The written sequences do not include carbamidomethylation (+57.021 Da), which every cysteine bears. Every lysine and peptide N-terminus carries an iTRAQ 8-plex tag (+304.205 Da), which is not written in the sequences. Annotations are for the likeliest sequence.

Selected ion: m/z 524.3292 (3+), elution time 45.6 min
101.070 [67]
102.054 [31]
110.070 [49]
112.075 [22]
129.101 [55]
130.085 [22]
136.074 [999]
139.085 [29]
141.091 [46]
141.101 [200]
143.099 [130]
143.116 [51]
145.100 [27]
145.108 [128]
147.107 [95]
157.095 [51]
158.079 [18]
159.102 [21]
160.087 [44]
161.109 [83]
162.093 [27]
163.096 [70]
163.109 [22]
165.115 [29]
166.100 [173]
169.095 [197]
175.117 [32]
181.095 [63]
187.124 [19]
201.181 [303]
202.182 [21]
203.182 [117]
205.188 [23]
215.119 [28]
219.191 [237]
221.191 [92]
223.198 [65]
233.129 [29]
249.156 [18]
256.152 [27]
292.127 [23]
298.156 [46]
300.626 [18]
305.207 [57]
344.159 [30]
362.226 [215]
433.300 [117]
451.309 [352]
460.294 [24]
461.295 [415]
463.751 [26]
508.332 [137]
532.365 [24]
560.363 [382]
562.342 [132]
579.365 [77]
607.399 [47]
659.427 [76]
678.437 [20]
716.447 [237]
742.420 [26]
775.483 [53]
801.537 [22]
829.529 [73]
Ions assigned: [(451.309, "y_1 +K"), (579.365, "y_2 +Q"), (742.420, "y_3 +Y"), (362.226, "b_1 +G"), (461.295, "b_2 +V"), (560.363, "b_3 +V"), (659.427, "b_4 +V"), (716.447, "b_5 +G"), (829.529, "b_6 +L"), (562.342, "y_2-NH3"), (433.300, "a_2"), (532.365, "a_3"), (801.537, "a_6"), (129.101, "internal-VG-CO"), (157.095, "internal-VG"), (101.070, "immonium Q"), (136.074, "immonium Y"), (305.207, "cleaved tag")]
Putative peptide: GVVVGLYQK, probability 99%
Theoretical neutral mass: 1569.9704 Da
Precursor error: -2.9 ppm
Backbone bonds with an ion: 8 of 8
From protein: Cytosol aminopeptidase (S-Lap7, Q500X4)
Precursor neutral mass: 1569.966 Da
Order not fixed by the main ion series: none

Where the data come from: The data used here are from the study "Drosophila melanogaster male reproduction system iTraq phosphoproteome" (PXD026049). The sample was obtained from Drosophila melanogaster. Enzymatic digestion was performed using trypsin. The instrument was Q Exactive HF, and the fragmentation method was HCD.